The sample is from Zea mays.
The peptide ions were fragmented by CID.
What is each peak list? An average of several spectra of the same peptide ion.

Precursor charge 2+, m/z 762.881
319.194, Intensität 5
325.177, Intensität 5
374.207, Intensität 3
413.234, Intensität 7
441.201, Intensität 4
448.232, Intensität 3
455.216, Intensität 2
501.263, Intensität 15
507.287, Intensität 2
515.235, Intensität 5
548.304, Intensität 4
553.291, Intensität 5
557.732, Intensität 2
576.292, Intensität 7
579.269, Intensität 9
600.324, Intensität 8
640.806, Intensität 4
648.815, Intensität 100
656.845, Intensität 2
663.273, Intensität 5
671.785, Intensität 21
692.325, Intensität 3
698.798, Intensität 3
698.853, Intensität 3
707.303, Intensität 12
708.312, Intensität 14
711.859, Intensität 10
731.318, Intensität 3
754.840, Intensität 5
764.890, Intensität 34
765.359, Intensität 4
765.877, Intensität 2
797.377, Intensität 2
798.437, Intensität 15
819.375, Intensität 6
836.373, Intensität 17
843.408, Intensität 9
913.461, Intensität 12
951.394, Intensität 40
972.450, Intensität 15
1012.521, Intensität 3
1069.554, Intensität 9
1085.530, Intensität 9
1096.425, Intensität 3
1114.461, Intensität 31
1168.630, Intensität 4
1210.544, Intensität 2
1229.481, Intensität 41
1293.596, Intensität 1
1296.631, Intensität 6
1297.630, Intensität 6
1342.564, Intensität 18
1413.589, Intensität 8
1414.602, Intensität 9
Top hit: EVPNIENEVPDAAK (confidence 90%)
PTMs: none
Chemical formula: C65H105N17O25
Calculated mass: 1523.7468 Da
Share of listed intensity explained: 31%
Order not shown by the fragments: E1-V2, P3-N4, N7-E8, P10-K14
Matched peaks: 501.263 -> y5, 600.324 -> y6, 843.408 -> y8, 972.450 -> y9, 1085.530 -> y10, 1296.631 -> y12, 648.815 -> y12++, 553.291 -> b5, 325.177 -> internal PNI, 1297.630 -> y12 13C